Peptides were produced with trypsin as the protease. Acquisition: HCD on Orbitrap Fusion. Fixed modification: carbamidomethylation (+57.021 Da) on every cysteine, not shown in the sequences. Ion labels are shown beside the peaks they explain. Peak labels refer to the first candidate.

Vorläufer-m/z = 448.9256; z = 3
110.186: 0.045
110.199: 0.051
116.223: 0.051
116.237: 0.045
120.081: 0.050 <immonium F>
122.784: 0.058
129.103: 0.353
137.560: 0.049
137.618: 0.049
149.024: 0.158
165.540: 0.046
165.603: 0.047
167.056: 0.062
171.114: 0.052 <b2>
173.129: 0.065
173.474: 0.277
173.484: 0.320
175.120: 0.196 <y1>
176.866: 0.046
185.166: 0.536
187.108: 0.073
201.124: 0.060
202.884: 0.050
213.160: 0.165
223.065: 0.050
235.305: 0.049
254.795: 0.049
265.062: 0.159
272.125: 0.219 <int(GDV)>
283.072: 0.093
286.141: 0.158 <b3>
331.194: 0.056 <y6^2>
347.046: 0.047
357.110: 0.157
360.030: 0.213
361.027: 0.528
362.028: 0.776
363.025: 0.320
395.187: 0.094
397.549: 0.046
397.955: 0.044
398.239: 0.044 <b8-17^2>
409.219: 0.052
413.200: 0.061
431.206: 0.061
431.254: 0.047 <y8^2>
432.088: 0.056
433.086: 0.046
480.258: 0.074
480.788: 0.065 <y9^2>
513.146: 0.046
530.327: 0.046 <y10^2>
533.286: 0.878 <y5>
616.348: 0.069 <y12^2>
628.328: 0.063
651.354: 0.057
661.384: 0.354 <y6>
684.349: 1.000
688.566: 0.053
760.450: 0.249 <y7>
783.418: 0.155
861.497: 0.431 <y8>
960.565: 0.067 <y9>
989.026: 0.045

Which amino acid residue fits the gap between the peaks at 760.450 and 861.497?
It works out to 101.047, which fits threonine (T) (residue mass 101.048).

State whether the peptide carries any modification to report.
The answer is no.

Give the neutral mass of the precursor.
1343.755 Da = 3 × (m/z − 1.00728).

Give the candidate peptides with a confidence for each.
LGDVVTVKPGFGR (secure)